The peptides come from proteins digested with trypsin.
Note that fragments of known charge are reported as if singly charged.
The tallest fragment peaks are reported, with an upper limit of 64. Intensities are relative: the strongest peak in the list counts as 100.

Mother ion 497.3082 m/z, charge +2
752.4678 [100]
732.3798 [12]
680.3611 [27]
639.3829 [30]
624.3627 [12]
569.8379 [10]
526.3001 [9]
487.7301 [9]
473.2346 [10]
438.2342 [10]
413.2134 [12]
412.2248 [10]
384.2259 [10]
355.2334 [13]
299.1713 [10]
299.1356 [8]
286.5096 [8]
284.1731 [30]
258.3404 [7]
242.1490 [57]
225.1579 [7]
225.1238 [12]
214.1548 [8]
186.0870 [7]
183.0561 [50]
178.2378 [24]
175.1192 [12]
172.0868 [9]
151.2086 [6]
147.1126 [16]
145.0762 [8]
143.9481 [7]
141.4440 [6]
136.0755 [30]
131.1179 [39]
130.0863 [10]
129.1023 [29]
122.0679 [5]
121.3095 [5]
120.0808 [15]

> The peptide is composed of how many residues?
Number of residues: 8.

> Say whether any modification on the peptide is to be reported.
Modifications to report: none.

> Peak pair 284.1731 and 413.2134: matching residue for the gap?
Gap 129.0403: glutamate (E), residue mass 129.0426.

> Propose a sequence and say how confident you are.
LQLLIEHK
Confidence: secure, 99%
Also possible: none close

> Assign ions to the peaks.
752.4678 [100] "y6"
732.3798 [12] "?"
680.3611 [27] "?"
639.3829 [30] "y5"
624.3627 [12] "?"
569.8379 [10] "?"
526.3001 [9] "y4"
487.7301 [9] "?"
473.2346 [10] "?"
438.2342 [10] "?"
413.2134 [12] "y3"
412.2248 [10] "?"
384.2259 [10] "?"
355.2334 [13] "b3"
299.1713 [10] "?"
299.1356 [8] "?"
286.5096 [8] "?"
284.1731 [30] "y2"
258.3404 [7] "?"
242.1490 [57] "b2"
225.1579 [7] "?"
225.1238 [12] "b2-NH3"
214.1548 [8] "a2"
186.0870 [7] "?"
183.0561 [50] "?"
178.2378 [24] "?"
175.1192 [12] "?"
172.0868 [9] "?"
151.2086 [6] "?"
147.1126 [16] "y1"
145.0762 [8] "?"
143.9481 [7] "?"
141.4440 [6] "?"
136.0755 [30] "?"
131.1179 [39] "?"
130.0863 [10] "y1-NH3"
129.1023 [29] "y1-H2O"
122.0679 [5] "?"
121.3095 [5] "?"
120.0808 [15] "?"

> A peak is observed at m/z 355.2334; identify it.
Ion b3 is the peak at m/z 355.2334: the first 3 residues (LQL), charge 1+.

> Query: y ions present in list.
y1, y2, y3, y4, y5 and y6.

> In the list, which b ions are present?
b2 and b3.

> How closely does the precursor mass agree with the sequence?
The m/z should be 497.3082 in theory, so the error is 0.0 ppm.